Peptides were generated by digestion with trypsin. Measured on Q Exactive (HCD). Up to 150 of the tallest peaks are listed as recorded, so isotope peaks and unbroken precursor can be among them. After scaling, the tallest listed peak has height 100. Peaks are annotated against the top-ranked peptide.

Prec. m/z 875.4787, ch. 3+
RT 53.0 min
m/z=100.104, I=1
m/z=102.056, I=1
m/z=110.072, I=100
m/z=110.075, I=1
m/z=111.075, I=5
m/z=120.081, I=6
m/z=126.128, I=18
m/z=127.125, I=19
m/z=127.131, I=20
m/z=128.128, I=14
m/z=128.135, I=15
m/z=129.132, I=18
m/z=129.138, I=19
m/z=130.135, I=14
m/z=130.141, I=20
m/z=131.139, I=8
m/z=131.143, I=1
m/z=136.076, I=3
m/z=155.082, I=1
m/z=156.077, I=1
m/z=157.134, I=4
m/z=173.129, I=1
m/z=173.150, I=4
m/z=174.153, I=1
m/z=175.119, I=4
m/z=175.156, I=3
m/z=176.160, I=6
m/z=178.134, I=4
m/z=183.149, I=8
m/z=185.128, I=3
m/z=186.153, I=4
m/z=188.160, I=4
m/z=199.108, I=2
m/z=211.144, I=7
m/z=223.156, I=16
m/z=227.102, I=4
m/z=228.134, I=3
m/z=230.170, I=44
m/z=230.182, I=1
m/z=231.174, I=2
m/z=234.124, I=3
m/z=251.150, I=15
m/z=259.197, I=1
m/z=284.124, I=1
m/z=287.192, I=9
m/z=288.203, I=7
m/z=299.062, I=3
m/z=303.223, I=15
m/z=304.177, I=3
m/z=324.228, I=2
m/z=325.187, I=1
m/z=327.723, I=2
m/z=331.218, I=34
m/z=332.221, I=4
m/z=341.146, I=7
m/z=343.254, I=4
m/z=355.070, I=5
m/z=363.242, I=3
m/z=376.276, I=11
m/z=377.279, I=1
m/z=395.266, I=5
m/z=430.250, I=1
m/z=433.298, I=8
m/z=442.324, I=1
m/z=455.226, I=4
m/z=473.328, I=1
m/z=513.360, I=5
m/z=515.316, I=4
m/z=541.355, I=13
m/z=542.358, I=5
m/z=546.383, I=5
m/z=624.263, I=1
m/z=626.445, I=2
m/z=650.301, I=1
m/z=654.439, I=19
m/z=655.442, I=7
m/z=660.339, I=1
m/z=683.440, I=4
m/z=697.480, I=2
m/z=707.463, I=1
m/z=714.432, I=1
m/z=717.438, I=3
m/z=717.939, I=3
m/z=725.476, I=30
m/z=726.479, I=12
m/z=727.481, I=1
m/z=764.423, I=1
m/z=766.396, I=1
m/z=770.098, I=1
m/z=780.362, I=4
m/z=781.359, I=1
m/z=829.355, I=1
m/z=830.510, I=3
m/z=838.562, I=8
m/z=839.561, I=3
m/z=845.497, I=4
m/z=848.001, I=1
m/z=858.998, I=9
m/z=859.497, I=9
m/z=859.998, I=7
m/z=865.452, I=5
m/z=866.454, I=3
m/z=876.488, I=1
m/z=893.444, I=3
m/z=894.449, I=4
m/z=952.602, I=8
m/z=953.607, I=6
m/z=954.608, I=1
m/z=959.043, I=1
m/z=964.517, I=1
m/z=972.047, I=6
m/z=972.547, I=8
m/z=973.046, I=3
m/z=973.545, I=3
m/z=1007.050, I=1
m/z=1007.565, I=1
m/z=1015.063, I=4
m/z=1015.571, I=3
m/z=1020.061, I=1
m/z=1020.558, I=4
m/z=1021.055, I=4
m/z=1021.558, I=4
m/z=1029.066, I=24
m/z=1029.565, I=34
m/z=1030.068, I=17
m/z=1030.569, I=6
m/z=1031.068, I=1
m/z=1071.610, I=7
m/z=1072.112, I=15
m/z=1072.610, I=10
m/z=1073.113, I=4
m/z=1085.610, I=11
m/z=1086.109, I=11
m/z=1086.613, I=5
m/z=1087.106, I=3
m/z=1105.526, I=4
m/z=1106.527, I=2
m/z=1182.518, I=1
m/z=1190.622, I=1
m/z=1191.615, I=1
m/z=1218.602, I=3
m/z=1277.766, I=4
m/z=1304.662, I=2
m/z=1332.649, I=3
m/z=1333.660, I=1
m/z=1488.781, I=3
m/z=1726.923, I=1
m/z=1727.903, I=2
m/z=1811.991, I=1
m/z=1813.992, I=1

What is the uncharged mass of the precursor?
2623.414 Da, found by subtracting 1.00728 from the m/z and multiplying the difference by 3.

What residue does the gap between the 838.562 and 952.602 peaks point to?
The spacing comes out at 114.040. That corresponds to asparagine (N), residue mass 114.043.

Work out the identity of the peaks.
y4 = 455.23; b1 +(tmt)-T = 331.22; b3 +PI = 541.36; b4 +L = 654.44; b5 +A = 725.48; b6 +I = 838.56; b7 +N = 952.60; b10 +PID = 1277.77; b11++ +R = 717.44; b14++ +PGE = 859.00; b16++ +PE = 972.05; b17++ +N = 1029.07; b18++ +L = 1085.61; b5-H2O = 707.46; b17-H2O++ = 1020.06; b17-NH3++ = 1020.56; a1 = 303.22; a3 = 513.36; a4 = 626.45; a5 = 697.48; internal PG = 155.08; internal LA-CO = 157.13; internal PI-CO = 183.15; internal LA = 185.13; internal EP-CO = 199.11; internal PI = 211.14; internal LH-CO = 223.16; internal EP = 227.10; internal IN = 228.13; internal LH = 251.15; internal PGE = 284.12; internal PIL = 324.23; internal INP = 325.19; internal PEN = 341.15; internal PILA = 395.27; internal PGEPEN = 624.26; imm(E) = 102.06; imm(H) = 110.07; intact tag = 230.17; reporter = 126.13; reporter = 127.13; reporter = 127.13; reporter = 128.13; reporter = 128.14; reporter = 129.13; reporter = 129.14; reporter = 130.14; reporter = 130.14; reporter = 131.14; reporter = 131.14; imm(H) iso1 = 111.08; intact tag iso1 = 231.17; b1 iso1 = 332.22; b3 iso1 = 542.36; b4 iso1 = 655.44; b11++ iso1 = 717.94; b5 iso1 = 726.48; b5 iso2 = 727.48; b6 iso1 = 839.56; b14++ iso1 = 859.50; b14++ iso2 = 860.00; b7 iso1 = 953.61; b7 iso2 = 954.61; b16++ iso1 = 972.55; b16++ iso2 = 973.05; b16++ iso3 = 973.55; b17-NH3++ iso1 = 1021.06; b17-NH3++ iso2 = 1021.56; b17++ iso1 = 1029.57; b17++ iso2 = 1030.07; b17++ iso3 = 1030.57; b18++ iso1 = 1086.11; b18++ iso2 = 1086.61; b18++ iso3 = 1087.11

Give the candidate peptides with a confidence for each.
(tmt)-TPILAINPIDRPGEPENLHIAD, 99%

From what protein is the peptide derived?
Titin (Ttn, A2ASS6), residues 19879 to 19900.

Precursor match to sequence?
Against the calculated m/z of 875.4797, the error is -1.1 ppm.

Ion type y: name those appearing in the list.
y4.

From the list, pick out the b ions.
b1, b3, b4, b5, b6, b7, b10, b11, b14, b16, b17 and b18.